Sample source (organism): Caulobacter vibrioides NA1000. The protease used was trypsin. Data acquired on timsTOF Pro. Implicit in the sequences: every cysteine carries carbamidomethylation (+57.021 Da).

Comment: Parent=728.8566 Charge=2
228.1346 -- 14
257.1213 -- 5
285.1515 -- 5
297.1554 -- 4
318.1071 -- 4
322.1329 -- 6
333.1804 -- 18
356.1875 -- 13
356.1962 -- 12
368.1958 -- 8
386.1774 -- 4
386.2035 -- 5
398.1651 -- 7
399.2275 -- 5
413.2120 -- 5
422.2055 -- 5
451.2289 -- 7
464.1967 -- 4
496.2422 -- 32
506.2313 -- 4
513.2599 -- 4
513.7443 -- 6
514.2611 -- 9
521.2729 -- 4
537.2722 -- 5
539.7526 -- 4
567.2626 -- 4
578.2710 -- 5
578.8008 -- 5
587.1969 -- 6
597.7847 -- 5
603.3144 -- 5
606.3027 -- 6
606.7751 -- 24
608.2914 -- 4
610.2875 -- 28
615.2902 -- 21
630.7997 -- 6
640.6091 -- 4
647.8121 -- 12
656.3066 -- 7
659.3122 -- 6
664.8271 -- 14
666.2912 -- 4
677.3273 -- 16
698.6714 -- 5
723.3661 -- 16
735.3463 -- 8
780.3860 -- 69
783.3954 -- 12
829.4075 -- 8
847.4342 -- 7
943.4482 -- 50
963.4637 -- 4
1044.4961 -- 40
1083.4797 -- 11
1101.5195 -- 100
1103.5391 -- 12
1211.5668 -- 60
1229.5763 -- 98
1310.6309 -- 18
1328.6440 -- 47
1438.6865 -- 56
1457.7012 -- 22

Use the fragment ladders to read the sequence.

With m/z 728.8566 and charge 2+, the precursor has a neutral mass of 1455.699 Da.

y series, read from the C-terminus, starting from water plus a proton (19.018):
y ion 333.1804: +314.1626 = tentatively K + W, order unknown
y ion 496.2422: +163.0618 = Y
y ion 610.2875: +114.0453 = N
y ion 723.3661: +113.0786 = L/I
y ion 780.3860: +57.0199 = G
y ion 943.4482: +163.0622 = Y
y ion 1044.4961: +101.0479 = T
y ion 1101.5195: +57.0234 = G
y ion 1229.5763: +128.0568 = Q
y ion 1328.6440: +99.0677 = V
From: last y ion; to: whole peptide (MH+); difference: 128.06 = tentatively Q, or A + G, order unknown

b ladder, starting at 1.007 for a proton, read from the N-terminus:
b ion 228.1346: +227.1273 = tentatively A + R, or L/I + N, or Q + V, order unknown
b ion 356.1962: +128.0616 = Q
b ion 413.2120: +57.0158 = G
b ion 514.2611: +101.0491 = T
b ion 677.3273: +163.0662 = Y
b ion 847.4342: +170.1069 = tentatively A + V, or G + L/I, order unknown

That gives {128.06}VQGTYGLNY{314.1626}; these steps do not settle the rest. Any L could be I.

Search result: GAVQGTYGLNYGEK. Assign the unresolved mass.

128.06 = GA (calculated 128.059)
314.1626 = GEK (calculated 314.159)
Its calculated mass is 1455.699 Da, and the precursor gives 1455.699.

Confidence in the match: firm
Fragment annotation: b3+ 228.13, y3+ 333.18, b4+ 356.20, int(VQGT) 386.20, b5+ 413.21, y4+ 496.24, y9-H2O++ 513.74, b6+ 514.26, y11-NH3++ 606.78, y5+ 610.29, y11++ 615.29, y12-NH3++ 656.31, b7-H2O+ 659.31, y12++ 664.83, b7+ 677.33, y6+ 723.37, y7+ 780.39, b9-H2O+ 829.41, b9+ 847.43, y8+ 943.45, y9+ 1044.50, y10+ 1101.52, y11-H2O+ 1211.57, y11+ 1229.58, y12-H2O+ 1310.63, y12+ 1328.64